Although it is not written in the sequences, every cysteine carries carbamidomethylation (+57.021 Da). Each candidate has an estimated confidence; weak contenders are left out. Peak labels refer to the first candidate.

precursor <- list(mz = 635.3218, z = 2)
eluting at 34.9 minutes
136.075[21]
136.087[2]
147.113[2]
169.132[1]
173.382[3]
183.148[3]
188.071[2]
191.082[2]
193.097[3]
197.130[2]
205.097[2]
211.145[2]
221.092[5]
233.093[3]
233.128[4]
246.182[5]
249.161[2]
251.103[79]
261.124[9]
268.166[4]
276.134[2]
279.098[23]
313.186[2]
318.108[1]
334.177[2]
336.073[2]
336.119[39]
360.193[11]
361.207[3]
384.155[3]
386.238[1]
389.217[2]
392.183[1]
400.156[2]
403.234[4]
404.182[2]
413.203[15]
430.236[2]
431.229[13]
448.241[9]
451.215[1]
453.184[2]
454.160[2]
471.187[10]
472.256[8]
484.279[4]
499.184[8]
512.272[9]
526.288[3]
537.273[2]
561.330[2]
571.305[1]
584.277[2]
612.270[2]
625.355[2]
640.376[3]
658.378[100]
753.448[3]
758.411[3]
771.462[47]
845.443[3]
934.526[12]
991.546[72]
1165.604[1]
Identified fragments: y6 (658.378), a2 (251.103), y9 (991.546), y7 (771.462), b3 (336.119), b2 (279.098), imm. Y (136.075), PLSD internal (413.203), GYLP internal (431.229), y8 (934.526), a4 (471.187), y4 (448.241), PLSDV internal (512.272), b4 (499.184), y2 (246.182), YG internal (221.092), y7-H2O (753.448), YG-CO internal (193.097), y3 (361.207), LP-CO internal (183.148), YGY internal (384.155), y1 (147.113), y5 (561.330), LP internal (211.145), b5 (612.270), a5 (584.277), GYL internal (334.177), y7²⁺ (386.238), b3-H2O (318.108)
Rank 1: DYGYLPLSDVK
Probability correct: 99%
PTMs: none; Chemical formula: C59H88N12O19; Monoisotopic mass: 1268.6289 Da; Precursor error: +0.1 ppm; Matched intensity: 83%; Bonds covered: 9 of 10; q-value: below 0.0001; Protein: Bacterial extracellular solute-binding protein (FEAC_02050, A0A0D8FX36); Taxon: Ferrimicrobium acidiphilum; Residues the ladder does not order: D1-Y2

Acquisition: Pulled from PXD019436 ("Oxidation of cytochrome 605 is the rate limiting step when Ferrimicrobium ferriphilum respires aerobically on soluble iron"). organism=Ferrimicrobium acidiphilum DSM 19497. Enzyme: trypsin. Instrument: Orbitrap Fusion (fragmentation by HCD).